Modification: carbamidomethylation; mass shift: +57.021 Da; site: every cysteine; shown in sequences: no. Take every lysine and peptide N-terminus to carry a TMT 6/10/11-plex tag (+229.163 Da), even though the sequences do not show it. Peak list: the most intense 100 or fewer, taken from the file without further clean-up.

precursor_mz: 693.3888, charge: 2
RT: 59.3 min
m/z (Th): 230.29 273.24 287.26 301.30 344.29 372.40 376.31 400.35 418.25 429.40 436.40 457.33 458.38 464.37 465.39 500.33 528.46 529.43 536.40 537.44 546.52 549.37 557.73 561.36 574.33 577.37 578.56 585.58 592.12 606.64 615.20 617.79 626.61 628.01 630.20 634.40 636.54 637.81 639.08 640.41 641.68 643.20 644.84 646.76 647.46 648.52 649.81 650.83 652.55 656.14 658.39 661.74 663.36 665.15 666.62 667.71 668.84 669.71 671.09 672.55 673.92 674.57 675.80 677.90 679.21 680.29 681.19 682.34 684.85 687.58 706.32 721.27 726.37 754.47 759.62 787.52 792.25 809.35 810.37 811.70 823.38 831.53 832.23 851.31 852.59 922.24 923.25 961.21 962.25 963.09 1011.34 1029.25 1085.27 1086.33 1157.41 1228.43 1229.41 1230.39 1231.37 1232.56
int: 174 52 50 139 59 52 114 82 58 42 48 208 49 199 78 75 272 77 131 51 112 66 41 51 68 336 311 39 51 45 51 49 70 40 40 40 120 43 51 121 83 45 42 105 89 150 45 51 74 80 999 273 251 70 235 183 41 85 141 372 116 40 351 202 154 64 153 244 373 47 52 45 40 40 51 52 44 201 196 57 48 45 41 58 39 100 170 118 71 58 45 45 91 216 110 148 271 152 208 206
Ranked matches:
  AYLICCK | probable, 95%
Error: +1.3 ppm; Matched intensity: 18%; Backbone bonds with an ion: 5 of 6; Protein's organism: Homo sapiens
Fragment ions: [(376.31, "y1 +K"), (536.40, "y2 +C"), (809.35, "y4 +IC"), (301.30, "b1 +A"), (464.37, "b2 +Y"), (577.37, "b3 +L"), (672.55, "b4-H2O"), (273.24, "a1"), (436.40, "a2"), (549.37, "a3"), (684.85, "p-H2O(2+)"), (465.39, "b2 M+1"), (537.44, "y2 M+1")]

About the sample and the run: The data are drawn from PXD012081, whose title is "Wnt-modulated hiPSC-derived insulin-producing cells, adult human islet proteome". The sample material stems from Homo sapiens. Recorded for this sample: run type: fraction series; material: hiPSC-derived pancreatic endocrine cells and adult pancreatic islets (mixed in TMT pool); extract: basic pH reversed-phase peptide fraction. Cleaved with trypsin. These are CID spectra acquired on Orbitrap Fusion. Fragments were measured at unit resolution, so match them within 0.5 m/z.